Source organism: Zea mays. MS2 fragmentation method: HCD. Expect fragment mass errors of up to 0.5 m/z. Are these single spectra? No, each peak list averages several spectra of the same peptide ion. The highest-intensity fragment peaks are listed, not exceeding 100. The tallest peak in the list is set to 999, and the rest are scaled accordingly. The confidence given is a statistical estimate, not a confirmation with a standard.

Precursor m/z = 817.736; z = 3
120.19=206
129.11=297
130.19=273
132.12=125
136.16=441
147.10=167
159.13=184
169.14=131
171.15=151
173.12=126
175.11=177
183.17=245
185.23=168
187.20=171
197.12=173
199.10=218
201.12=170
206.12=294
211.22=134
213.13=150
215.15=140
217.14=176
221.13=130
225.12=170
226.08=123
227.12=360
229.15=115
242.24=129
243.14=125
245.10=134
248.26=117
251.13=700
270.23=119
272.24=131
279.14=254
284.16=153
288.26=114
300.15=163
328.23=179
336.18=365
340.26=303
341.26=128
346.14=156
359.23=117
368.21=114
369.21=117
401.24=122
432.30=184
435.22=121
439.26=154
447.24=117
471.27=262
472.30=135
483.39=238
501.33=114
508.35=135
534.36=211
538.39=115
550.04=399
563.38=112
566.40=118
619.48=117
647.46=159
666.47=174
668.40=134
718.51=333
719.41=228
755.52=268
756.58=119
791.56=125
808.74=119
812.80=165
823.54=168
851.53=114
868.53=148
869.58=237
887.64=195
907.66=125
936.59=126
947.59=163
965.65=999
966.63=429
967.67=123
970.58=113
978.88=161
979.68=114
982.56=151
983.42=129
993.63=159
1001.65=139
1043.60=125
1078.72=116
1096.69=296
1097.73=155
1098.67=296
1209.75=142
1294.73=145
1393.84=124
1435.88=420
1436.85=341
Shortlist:
- MFGYATDETPELMPLSHVLATK | 0.99
Monoisotopic mass: 2450.1862 Da
Share of listed intensity explained: 37%
Backbone bonds with an ion: 12 of 21
Stretches of unproven order: M1-F2, Y4-T9, P10-E11, H17-V18, L19-A20
Labelled peaks: y(9) = 965.65, a(2) = 251.13, Y immonium = 136.16, y(9) 13C = 966.63, y(13) = 1435.88, b(3) = 336.18, y(13) 13C = 1436.85, y(13)^2 = 718.51, y(10) = 1096.69, y(7) = 755.52, a(4) = 471.27, b(2) = 279.14, y(9)^2 = 483.39, F immonium = 120.19, y(4) = 432.30, y(1) = 147.10, y(9)-H2O = 947.59, y(10) 13C = 1097.73, y(8) = 868.53, y(11) = 1209.75, b(18)-H2O^2 = 1001.65, y(6) = 668.40, y(7) 13C = 756.58, y(2) = 248.26, y(8)-NH3 = 851.53